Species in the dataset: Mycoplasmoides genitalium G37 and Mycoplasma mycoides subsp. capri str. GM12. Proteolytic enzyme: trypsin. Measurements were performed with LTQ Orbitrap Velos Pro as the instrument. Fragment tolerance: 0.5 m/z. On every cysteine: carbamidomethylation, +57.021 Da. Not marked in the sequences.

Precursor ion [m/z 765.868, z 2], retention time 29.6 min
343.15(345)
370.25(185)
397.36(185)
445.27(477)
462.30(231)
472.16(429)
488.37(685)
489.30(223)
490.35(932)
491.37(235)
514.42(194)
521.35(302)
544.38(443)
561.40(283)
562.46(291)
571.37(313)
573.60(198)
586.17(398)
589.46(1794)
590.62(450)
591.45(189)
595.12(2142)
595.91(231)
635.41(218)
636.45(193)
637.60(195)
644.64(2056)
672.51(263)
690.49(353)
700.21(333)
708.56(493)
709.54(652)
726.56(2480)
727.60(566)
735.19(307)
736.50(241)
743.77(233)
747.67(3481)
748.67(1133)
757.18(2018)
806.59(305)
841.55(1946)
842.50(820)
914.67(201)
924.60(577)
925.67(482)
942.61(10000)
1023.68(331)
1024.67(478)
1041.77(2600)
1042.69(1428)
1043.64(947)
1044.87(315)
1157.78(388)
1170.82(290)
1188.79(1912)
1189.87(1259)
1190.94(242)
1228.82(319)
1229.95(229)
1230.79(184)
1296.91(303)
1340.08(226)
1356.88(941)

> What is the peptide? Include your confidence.
GGEVFVTDHTNAQR
Chance of being right: 0.99

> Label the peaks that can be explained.
a5 462.30; y4 488.37; y4+i 489.30; b5 490.35; b5+i 491.37; a6 561.40; y5 or b6 589.46; y10²⁺ 595.12; y11²⁺ 644.64; b7-H2O 672.51; b7 690.49; y6-H2O 708.56; y6-NH3 709.54; y6 726.56; y6+i 727.60; parent-H2O²⁺ 757.18; y7 841.55; y7+i 842.50; a9 914.67; y8 942.61; y9-H2O 1023.68; y9-NH3 1024.67; y9 1041.77; y9+i 1042.69; b10 1043.64; b11 1157.78; y10 1188.79; y10+i 1189.87; b12 1228.82; b12+i 1229.95; b13 1356.88

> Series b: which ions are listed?
b5, b7, b10, b11, b12 and b13.